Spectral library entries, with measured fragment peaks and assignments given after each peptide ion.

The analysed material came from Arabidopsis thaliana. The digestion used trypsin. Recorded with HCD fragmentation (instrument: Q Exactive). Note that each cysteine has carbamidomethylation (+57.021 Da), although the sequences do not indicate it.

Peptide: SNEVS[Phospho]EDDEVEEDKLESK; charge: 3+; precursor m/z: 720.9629
157.061   20%
167.045   7%
174.087   12% = a2
185.056   26% = b2-NH3
199.072   4%
201.123   7% = int(EV-CO)
202.082   100% = b2
216.134   5% = y2-H2O
226.237   4%
226.252   29%
229.118   5% = int(EV)
234.145   40% = y2
244.093   6% = int(NE)
245.077   4% = int(ED)
286.104   4%
296.088   4%
302.687   4% = y5++
303.130   7% = a3
313.115   4% = b3-H2O
314.098   30% = b3-NH3
331.125   75% = b3
345.177   5% = y3-H2O
360.103   5% = int(EDD)
363.188   8% = y3
367.162   10%
385.172   22%
402.198   4% = a4
409.172   4%
413.165   11% = b4-NH3
430.193   15% = b4
476.271   10% = y4
480.239   4% = y8-H2O++
489.242   7% = y8++
524.198   3%
538.777   9% = y9++
558.168   8%
603.299   4% = y10++
604.365   10% = y5
609.270   10%
615.272   10%
639.227   5%
647.949   4%
648.274   4%
650.644   4%
653.938   4% = y16+++
657.233   7%
660.813   12% = y11++
670.957   3%
674.347   5%
676.624   20%
682.298   4%
682.627   56%
687.998   5%
688.306   20% = parent-H3PO4+++
688.345   13%
692.293   9%
697.354   4%
701.921   4%
714.961   6% = parent-H2O+++
715.286   25% = parent-NH3+++
718.326   29% = y12++
744.342   3%
773.844   4% = y13-H2O++
774.355   5%
782.847   12% = y13++
808.354   7%
808.851   9%
817.357   82% = y14-H3PO4++
822.349   4%
831.355   18%
848.434   17% = y7
855.876   5%
856.132   6%
856.372   8%
857.349   4%
858.390   4%
862.944   8%
866.346   70% = y14++
866.887   80% = y15-H3PO4++
867.399   71%
915.880   15% = y15++
922.408   24%
931.413   37% = y16-H3PO4++
959.474   9% = y8-H2O
970.334   5%
971.401   23% = y16-H2O++
977.479   33% = y8
980.401   7% = y16++
984.915   5%
987.355   4% = b9-H3PO4
993.923   13%
1042.906   9%
1076.548   14% = y9
1136.511   3%
1205.598   7% = y10
1320.625   5% = y11
1400.578   4%
1435.650   4% = y12
1436.657   4% = y12 13C
1499.627   4%
Certainty: 0.99

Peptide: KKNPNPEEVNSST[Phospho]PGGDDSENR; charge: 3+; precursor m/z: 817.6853
175.119   2% = y1
193.167   2%
202.082   4% = int(NS)
212.103   4% = int(NP)
226.239   16%
226.255   27%
227.103   4% = int(PE)
257.197   6% = b2
289.162   11% = y2
356.146   4% = int(PEE)
371.241   8% = b3
387.700   2%
402.661   2%
442.158   3% = int(PGGDD)
455.217   2% = int(PEEV)
460.726   2% = b8-NH3++
469.242   6% = b8++
473.697   73% = y9++
505.235   15% = y4
505.278   3%
515.216   27% = y10-H3PO4++
518.774   10% = b9++
549.728   15%
558.733   5% = y11-H3PO4++
567.287   3% = b10-NH3++
572.312   3%
575.797   10% = b10++
582.337   14% = b5
598.793   3%
610.803   3% = b11-NH3++
619.314   19% = b11++
620.264   7% = y5
645.314   4%
650.265   4%
651.239   4% = y12++
653.825   6% = b12-H2O++
662.831   7% = b12++
686.833   12%
695.343   24%
704.347   49% = b13-H3PO4++
708.255   4% = y13++
735.291   6% = y6
736.996   3%
752.875   4% = b14-H3PO4++
753.338   9% = b13++
757.793   4% = y14++
767.348   8%
770.421   3%
773.020   10%
773.353   21%
779.024   73%
779.449   3%
785.030   19% = parent-H3PO4+++
792.310   15% = y7
802.438   3%
805.680   5%
806.352   2%
808.439   3% = b7
809.435   5%
811.683   9% = parent-H2O+++
812.015   17% = parent-NH3+++
826.354   2%
849.333   23% = y8
868.860   3%
916.404   3% = b17++
916.908   4% = b17++ 13C
928.371   5% = y9-H2O
935.360   7% = y17++
937.477   11% = b8
946.386   100% = y9
973.914   5% = b18++
1023.956   3%
1029.424   16% = y10-H3PO4
1036.542   15% = b9
1040.913   3% = y19++
1081.951   3% = b20++
1097.936   3% = y20++
1098.444   20%
1109.387   3% = y10-H2O
1116.456   3% = y11-H3PO4
1145.357   3%
1150.593   9% = b10
1161.980   2% = y21++
1185.479   4%
1214.436   5% = y11
1219.604   3% = b11-H2O
1237.621   9% = b11
1299.528   4%
1301.463   5% = y12
1324.657   7% = b12
1390.677   6%
1407.677   13% = b13-H3PO4
1415.510   5% = y13
1505.665   3% = b13
Certainty: 0.99

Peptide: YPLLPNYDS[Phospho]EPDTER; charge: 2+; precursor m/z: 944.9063
152.057   10%
155.837   4%
175.119   13% = y1
183.149   12% = int(PL-CO)
199.180   4% = int(LL-CO)
204.086   4%
211.144   26% = int(PL)
212.102   6% = int(PN)
226.245   62%
226.261   5%
227.175   4% = int(LL)
233.129   13% = a2
261.123   36% = b2
261.162   2%
278.434   2%
304.161   4% = y2
324.208   2%
324.228   30% = int(PLL)
331.197   7%
356.197   5% = b3-H2O
374.207   59% = b3
401.166   3%
405.209   17% = y3
459.260   2%
459.296   40% = a4
460.241   3%
487.292   54% = b4
490.192   4% = int(PNYD)
603.267   6%
617.290   24% = y5
644.258   3%
652.774   12% = y11-H3PO4++
658.377   3%
660.307   3%
693.252   2% = y11-NH3++
694.314   2%
698.385   3% = b6
701.760   26% = y11++
709.315   6% = y12-H3PO4++
740.313   3%
746.332   11% = y6
758.300   9% = y12++
780.313   4%
787.644   2%
814.383   5% = y14-H3PO4++
815.350   11% = y7-H3PO4
816.974   3%
822.385   3%
824.885   11%
825.877   3%
828.359   3%
829.377   2%
842.876   3%
863.372   16% = y14++
871.895   3%
873.870   5%
874.377   8%
886.917   6%
890.424   3%
895.286   3%
895.915   74% = parent-H3PO4++
900.336   4%
901.416   6%
904.921   4%
913.333   11% = y7
913.437   3%
919.443   3%
923.938   2%
930.263   3%
930.381   6% = y8-H3PO4
935.905   7% = parent-H2O++
936.401   13% = parent-H2O++ 13C
936.886   5%
939.067   3%
940.562   3%
976.478   6% = b8
999.388   3%
1028.353   3% = y8
1035.491   4%
1049.465   3%
1093.447   7% = y9-H3PO4
1141.602   3%
1147.510   3%
1168.556   3%
1174.540   3% = b10-H3PO4
1207.483   5% = y10-H3PO4
1238.587   7%
1262.524   3%
1286.525   6%
1304.539   100% = y11-H3PO4
1322.547   8%
1361.604   4%
1384.500   4% = y11-H2O
1385.492   4% = y11-NH3
1402.515   87% = y11
1417.617   11% = y12-H3PO4
1515.604   6% = y12
1530.705   5% = y13-H3PO4
1628.694   3% = y13
1629.678   3%
Certainty: 0.99